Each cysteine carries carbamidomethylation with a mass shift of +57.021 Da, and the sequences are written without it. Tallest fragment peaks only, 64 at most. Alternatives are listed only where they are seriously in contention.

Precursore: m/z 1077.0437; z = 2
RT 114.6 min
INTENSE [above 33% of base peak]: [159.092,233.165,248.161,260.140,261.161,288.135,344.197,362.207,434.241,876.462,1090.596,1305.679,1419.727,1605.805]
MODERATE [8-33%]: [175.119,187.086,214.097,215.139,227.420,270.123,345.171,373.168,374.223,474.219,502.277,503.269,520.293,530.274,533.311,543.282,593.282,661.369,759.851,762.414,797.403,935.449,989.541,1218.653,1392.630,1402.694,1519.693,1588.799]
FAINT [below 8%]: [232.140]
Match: FLTWWNSQTLNTQVWTK [near certain, 99%]
Mods: none
Chemical formula: C102H145N25O27
Monoisotopic mass: 2152.0742 Da
Share of listed intensity explained: 88%
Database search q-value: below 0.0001
Source protein: NADH:ubiquinone oxidoreductase 17.2 kD subunit (Pden_1267, A1B1H8)
Residues: 7-23
Protein's organism: Paracoccus denitrificans
Residues the ladder does not order: F1-L2, T16-K17
Identified fragments: imm(W) 159.092 | int(LT) 215.139 | a2 233.165 | y2 248.161 | int(TW-CO) 260.140 | b2 261.161 | int(TW-H2O) 270.123 | int(TW) 288.135 | b3-H2O 344.197 | int(WW-CO) 345.171 | b3 362.207 | int(WW) 373.168 | y3 434.241 | int(TWW) 474.219 | b4-H2O 530.274 | y4 533.311 | y5 661.369 | y6 762.414 | y7 876.462 | b7 935.449 | y8 989.541 | y9 1090.596 | y10 1218.653 | y11 1305.679 | y12-NH3 1402.694 | y12 1419.727 | y13-NH3 1588.799 | y13 1605.805

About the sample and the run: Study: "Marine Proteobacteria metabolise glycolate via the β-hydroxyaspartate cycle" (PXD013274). The sample under study is from Paracoccus denitrificans PD1222. Conditions of this sample: strain: PD1222; material: cells; time: mid-exponential phase; extract: SDS lysate, tryptic peptides (SP3). Peptides were generated by digestion with trypsin. The instrument was Q Exactive.